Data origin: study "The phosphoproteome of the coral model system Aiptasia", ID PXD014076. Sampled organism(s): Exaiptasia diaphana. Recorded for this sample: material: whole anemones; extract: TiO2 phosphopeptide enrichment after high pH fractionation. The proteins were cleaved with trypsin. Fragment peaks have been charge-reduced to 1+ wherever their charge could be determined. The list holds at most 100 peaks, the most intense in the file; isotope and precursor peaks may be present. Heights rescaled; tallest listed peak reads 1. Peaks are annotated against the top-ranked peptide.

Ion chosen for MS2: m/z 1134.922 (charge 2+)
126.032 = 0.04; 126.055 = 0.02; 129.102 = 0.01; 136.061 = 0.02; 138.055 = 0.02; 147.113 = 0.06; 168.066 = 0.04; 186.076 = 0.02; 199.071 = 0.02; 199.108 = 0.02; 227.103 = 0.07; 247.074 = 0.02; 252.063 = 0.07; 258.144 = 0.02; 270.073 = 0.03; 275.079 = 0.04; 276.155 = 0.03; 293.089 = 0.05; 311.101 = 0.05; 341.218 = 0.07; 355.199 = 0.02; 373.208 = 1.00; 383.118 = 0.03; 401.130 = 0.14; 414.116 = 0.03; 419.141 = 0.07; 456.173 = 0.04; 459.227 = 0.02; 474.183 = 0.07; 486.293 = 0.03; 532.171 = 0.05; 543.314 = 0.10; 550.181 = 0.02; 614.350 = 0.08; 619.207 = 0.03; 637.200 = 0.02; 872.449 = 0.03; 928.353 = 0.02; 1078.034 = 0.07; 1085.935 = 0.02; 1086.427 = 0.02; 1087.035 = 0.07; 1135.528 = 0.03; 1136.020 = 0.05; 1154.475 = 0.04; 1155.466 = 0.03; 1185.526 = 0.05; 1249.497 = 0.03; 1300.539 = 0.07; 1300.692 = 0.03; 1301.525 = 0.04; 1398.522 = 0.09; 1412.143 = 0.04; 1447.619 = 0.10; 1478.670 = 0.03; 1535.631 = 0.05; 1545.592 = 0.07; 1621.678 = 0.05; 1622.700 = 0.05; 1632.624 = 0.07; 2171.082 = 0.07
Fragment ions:
m/z 373.208: y3
m/z 401.130: b4-H2O
m/z 543.314: y5
m/z 1447.619: y13-H3PO4
m/z 1398.522: y12
m/z 614.350: y6
m/z 1300.539: y12-H3PO4
m/z 1545.592: y13
m/z 419.141: b4
m/z 227.103: int. PE
m/z 1632.624: y14
m/z 147.113: y1
m/z 532.171: b5-H2O
m/z 1185.526: y11-H3PO4
m/z 1621.678: y15-H3PO4
m/z 1154.475: y10
m/z 276.155: y2
m/z 619.207: b6-H2O
m/z 486.293: y4
m/z 258.144: y2-H2O
m/z 550.181: b5
m/z 199.108: int. PE-CO
m/z 1086.427: parent-H3PO4 2+ M+1
m/z 1085.935: parent-H3PO4 2+
m/z 355.199: y3-H2O
m/z 247.074: int. DM
m/z 199.071: b2-H2O
m/z 129.102: y1-H2O
Best hit: ESSDMSSFDES[Phospho]DEEAGIPEK
Confidence in the match: very high, 99%
Lower-ranked matches: none
Modifications: phosphorylation on S11; Intensity explained: 65%; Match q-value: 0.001; Source protein: ADP-ribosylation factor-like protein 3 (A0A913XFU2); Location: 40-59; Species: Exaiptasia diaphana; Neutral mass: 2267.829 Da; Order not shown by the fragments: E1-D4, D9-E10, S11-E14